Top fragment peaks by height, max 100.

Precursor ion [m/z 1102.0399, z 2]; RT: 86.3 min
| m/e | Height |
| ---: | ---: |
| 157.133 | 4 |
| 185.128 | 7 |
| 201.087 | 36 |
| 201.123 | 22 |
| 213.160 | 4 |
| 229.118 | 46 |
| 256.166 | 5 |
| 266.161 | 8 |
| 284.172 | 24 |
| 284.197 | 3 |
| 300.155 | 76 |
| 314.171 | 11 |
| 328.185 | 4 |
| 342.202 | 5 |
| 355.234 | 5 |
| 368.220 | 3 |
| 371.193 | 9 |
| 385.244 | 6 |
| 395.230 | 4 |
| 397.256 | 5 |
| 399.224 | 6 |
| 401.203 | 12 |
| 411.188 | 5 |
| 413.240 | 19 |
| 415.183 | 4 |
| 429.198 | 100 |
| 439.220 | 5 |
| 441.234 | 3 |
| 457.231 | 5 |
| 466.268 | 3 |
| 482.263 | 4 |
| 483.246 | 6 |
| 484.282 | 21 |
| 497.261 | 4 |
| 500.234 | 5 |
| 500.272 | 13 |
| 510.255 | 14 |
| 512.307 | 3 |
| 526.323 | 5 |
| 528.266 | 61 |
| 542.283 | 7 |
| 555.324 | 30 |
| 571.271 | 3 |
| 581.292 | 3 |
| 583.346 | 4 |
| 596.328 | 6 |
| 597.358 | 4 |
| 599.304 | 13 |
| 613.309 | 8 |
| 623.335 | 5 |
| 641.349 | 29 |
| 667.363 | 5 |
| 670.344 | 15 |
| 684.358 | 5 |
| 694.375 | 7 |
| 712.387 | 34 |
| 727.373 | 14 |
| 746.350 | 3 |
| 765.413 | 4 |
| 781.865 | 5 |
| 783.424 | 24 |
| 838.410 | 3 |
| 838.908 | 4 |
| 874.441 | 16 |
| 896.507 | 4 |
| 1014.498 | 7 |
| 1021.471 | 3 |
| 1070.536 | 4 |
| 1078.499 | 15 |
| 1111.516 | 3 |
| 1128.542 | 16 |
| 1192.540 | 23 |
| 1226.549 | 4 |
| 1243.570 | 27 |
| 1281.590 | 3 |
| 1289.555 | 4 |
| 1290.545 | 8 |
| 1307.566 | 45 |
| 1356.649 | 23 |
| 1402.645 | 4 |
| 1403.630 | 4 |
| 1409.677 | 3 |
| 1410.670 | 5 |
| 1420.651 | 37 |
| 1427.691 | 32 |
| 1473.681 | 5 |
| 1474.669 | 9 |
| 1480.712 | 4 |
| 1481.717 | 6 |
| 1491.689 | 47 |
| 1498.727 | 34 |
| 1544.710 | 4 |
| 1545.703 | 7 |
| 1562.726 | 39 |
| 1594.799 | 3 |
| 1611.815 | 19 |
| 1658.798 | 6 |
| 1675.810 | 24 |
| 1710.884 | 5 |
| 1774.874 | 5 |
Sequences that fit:
1. DLAEVLAAIDNGM[Oxidation]FGDASIHK: 0.99
Mods: oxidation on M13; Elemental formula: C95H151N25O33S; Calculated mass: 2202.0627 Da; Share of listed intensity explained: 86%; Residues the ladder does not order: D1-L2, A17-S18, H20-K21
Ions assigned:
y2 284.172
y3 397.256
y5 555.324
y6 670.344
y7 727.373
y8 874.441
y9 1021.471
y10 1078.499
y11 1192.540
y12 1307.566
y13 1420.651
y14 1491.689
y14++ 746.350
y15 1562.726
y15++ 781.865
y16 1675.810
y16++ 838.410
y17 1774.874
b2 229.118
b3 300.155
b4 429.198
b5 528.266
b6 641.349
b7 712.387
b8 783.424
b9 896.507
y2-H2O 266.161
y10-CH4SO 1014.498
y11-CH4SO 1128.542
y12-CH4SO 1243.570
y12-H2O 1289.555
y12-NH3 1290.545
y13-CH4SO 1356.649
y13-H2O 1402.645
y13-NH3 1403.630
y14-CH4SO 1427.691
y14-H2O 1473.681
y14-NH3 1474.669
y15-CH4SO 1498.727
y15-H2O 1544.710
y15-NH3 1545.703
y16-CH4SO 1611.815
y17-CH4SO 1710.884
b4-H2O 411.188
b5-H2O 510.255
b6-H2O 623.335
b7-H2O 694.375
b8-H2O 765.413
a2 201.123
a4 401.203
a5 500.272
LA-CO internal 157.133
LA internal 185.128
AE internal 201.087
VL internal 213.160
LAA internal 256.166
VLA internal 284.197
LAE internal 314.171
EVL internal 342.202
VLAA internal 355.234
AAID internal 371.193
LAEV internal 413.240
y16++ 13C 838.908

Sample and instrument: Species of origin: Entamoeba histolytica HM-1:IMSS. The sample: strain: HM-1:IMSS; material: trophozoites; genotype: HA-EhRacM overexpression; treatment: DSP crosslinking; medium: BIS medium; extract: anti-HA co-immunoprecipitation eluate. Digestion of the proteins employed trypsin. These spectra were measured on Orbitrap Fusion Lumos.